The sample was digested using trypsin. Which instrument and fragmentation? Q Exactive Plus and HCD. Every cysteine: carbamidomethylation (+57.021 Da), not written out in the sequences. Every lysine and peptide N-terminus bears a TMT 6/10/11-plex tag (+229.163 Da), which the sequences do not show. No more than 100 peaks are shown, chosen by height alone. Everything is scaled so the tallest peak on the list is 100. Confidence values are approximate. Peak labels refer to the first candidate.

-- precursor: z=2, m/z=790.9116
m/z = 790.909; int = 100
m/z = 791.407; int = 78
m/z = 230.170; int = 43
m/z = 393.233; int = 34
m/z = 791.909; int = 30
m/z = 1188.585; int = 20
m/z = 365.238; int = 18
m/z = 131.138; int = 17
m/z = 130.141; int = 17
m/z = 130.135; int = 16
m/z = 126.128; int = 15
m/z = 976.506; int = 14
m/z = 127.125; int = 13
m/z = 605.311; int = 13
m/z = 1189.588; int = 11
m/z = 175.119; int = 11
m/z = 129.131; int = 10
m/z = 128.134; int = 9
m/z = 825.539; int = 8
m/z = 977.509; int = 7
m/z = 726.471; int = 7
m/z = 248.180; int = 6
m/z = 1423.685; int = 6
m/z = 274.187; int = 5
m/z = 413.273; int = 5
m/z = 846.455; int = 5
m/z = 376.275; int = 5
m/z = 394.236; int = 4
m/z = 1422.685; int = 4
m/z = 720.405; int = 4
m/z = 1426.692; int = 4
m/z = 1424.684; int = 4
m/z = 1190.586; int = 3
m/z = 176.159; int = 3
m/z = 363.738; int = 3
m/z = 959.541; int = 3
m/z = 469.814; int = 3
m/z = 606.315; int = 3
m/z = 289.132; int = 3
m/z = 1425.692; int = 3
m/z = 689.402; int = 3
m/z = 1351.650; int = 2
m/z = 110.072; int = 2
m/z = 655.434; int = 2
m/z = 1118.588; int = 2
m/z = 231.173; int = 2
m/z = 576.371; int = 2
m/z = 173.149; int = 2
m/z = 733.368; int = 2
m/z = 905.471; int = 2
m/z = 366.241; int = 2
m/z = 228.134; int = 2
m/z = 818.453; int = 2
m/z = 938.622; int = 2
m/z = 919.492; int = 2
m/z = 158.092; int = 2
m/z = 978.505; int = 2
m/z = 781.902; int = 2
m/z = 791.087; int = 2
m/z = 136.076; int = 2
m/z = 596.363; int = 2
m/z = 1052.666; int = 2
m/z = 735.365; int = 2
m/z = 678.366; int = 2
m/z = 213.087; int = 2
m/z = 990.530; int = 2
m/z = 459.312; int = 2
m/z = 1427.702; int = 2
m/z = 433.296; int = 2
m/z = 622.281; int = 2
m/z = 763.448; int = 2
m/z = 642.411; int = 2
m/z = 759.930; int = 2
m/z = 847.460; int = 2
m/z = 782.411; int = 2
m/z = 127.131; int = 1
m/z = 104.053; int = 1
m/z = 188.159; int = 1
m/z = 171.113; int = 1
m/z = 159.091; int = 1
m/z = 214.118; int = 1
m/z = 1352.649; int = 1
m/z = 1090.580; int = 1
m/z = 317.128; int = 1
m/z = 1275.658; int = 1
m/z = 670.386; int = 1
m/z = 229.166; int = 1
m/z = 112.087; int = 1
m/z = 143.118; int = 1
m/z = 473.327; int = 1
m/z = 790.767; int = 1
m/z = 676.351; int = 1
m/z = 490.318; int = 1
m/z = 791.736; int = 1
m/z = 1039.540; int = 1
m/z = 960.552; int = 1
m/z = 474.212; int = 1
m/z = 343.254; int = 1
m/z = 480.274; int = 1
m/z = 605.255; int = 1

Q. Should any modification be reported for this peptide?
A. No, there is none to report.

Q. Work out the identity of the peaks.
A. 175.119 y1 +R, 622.281 y5, 735.365 y6 +I, 905.471 y8 +GI, 976.506 y9 +A, 1188.585 y11 +PD, 393.233 b1 +Y, 605.311 b3 +PD, 676.351 b4 +A, 733.368 b5 +G, 846.455 b6 +I, 959.541 b7 +I, 1090.580 b8 +M, 1275.658 b10 +GQ, 158.092 y1-NH3, 289.132 y2-NH3, 474.212 y4-NH3, 605.255 y5-NH3, 365.238 a1, 781.902 precursor-H2O^2+, 790.909 precursor^2+, 143.118 int GI-CO, 171.113 int GI, 213.087 int PD, 317.128 int MGQ, 104.053 immonium M, 112.087 immonium R-NH3, 136.076 immonium Y, 230.170 tag ion, 126.128 tag reporter, 127.125 tag reporter, 127.131 tag reporter, 128.134 tag reporter, 129.131 tag reporter, 130.135 tag reporter, 130.141 tag reporter, 131.138 tag reporter, 231.173 tag ion M+1, 366.241 a1 M+1, 394.236 b1 M+1, 606.315 b3 M+1, 791.407 precursor^2+ M+1, 791.909 precursor^2+ M+2, 847.460 b6 M+1, 960.552 b7 M+1, 977.509 y9 M+1, 978.505 y9 M+2, 1189.588 y11 M+1, 1190.586 y11 M+2

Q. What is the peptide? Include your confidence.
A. YPDAGIIMGQMR
Certainty: near certain

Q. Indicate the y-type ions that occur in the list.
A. y1, y5, y6, y8, y9 and y11.

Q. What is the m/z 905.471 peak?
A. At m/z 905.471: y8, corresponding to the last 8 residues (GIIMGQMR), charge 1+.

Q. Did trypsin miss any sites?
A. No missed sites.